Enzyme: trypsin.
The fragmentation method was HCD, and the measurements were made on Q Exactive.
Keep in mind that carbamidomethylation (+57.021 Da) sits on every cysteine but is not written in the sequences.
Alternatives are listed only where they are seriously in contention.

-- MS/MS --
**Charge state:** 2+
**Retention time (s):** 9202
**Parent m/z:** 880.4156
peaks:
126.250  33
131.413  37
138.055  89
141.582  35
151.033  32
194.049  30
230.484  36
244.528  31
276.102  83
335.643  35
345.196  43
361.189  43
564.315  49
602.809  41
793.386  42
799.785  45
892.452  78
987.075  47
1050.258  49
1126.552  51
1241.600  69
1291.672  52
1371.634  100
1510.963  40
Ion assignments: no assignments
Potential peptides: not identified